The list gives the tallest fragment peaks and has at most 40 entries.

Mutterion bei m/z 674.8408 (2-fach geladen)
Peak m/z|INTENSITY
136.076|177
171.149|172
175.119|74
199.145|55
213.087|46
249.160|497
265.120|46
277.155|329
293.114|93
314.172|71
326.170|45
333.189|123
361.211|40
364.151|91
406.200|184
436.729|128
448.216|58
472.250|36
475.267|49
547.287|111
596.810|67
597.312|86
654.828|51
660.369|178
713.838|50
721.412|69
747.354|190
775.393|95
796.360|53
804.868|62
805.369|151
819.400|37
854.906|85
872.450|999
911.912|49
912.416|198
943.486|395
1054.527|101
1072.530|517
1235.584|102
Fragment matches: 136.076 -> Y immonium, 175.119 -> y1, 213.087 -> internal-PD, 249.160 -> a2, 265.120 -> internal-YE-CO, 277.155 -> b2, 293.114 -> internal-YE, 326.170 -> internal-PDI, 333.189 -> y3, 364.151 -> internal-YEA, 406.200 -> b3, 436.729 -> y8^2, 448.216 -> y4, 472.250 -> y9^2, 547.287 -> y5, 660.369 -> y6, 775.393 -> y7, 872.450 -> y8, 943.486 -> y9, 1054.527 -> y10-H2O, 1072.530 -> y10, 1235.584 -> y11
Candidate sequences:
1. IYEAPDIVDASR - 99%
Modified residues: none; Formula: C59H93N15O21; Share of listed intensity explained: 74%; Bonds covered: 10 of 11; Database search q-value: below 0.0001; Protein match: Nucleoporin SEH1 (npp-18, O45933); Position in protein: 147-158; Taxon: Caenorhabditis elegans; Order not shown by the fragments: A10-S11

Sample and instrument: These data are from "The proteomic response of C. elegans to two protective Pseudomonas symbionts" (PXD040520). The origin of the sample is Caenorhabditis elegans. The sample: material: whole body; genotype: wild type; treatment: Pseudomonas lurida MYb11; time: 12 h post L4 (young adult); medium: peptone-free medium plates. The proteins had been digested by trypsin. Spectra from Orbitrap Fusion Lumos, fragmentation method HCD.